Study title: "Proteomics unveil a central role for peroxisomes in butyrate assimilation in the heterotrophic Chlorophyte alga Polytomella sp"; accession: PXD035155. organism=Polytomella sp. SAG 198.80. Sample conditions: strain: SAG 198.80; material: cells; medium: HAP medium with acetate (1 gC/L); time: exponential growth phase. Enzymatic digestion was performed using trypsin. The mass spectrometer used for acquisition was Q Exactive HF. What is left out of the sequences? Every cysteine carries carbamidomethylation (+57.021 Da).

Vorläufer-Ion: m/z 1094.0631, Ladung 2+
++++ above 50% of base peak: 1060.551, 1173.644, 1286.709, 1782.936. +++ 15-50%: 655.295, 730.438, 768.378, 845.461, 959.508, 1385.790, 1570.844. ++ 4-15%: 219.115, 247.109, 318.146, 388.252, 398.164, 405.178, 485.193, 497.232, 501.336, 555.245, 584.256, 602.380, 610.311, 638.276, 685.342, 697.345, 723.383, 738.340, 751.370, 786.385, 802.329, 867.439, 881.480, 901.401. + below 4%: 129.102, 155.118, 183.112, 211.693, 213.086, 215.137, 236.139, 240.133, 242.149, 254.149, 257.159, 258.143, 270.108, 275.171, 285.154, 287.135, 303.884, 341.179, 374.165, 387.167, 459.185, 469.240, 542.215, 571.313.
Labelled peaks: y11 = 1173.644 | y12 = 1286.709 | y10 = 1060.551 | y17 = 1782.936 | y15 = 1570.844 | y13 = 1385.790 | y7 = 730.438 | y8 = 845.461 | y9 = 959.508 | int PDGQ = 398.164 | b3 = 318.146 | y3 = 388.252 | int PDGQVI = 610.311 | int PDGQV = 497.232 | b2 = 247.109 | b9 = 901.401 | a2 = 219.115 | y5 = 602.380 | b4 = 405.178 | y4 = 501.336 | b8 = 802.329 | b8-CH4SO = 738.340 | b4-H2O = 387.167 | b4-CH4SO = 341.179 | y2 = 275.171 | b3-CH4SO = 254.149 | y2-NH3 = 258.143 | int PDG = 270.108 | y2-H2O = 257.159 | int PD = 213.086 | int GQV = 285.154 | int LQ = 242.149 | int IT = 215.137 | y1-H2O = 129.102 | b2-CH4SO = 183.112
Sequence: M[Oxidation]VASPDGQVIITNDGATILQK 99%
Calculated monoisotopic mass: 2186.1253 Da
Matched intensity: 83%
Cleavages seen: 15 of 20
Neutral mass: 2186.112 Da
Residues whose order the peaks leave open: M1-V2, P5-D6, G7-Q8, G15-A16, Q20-K21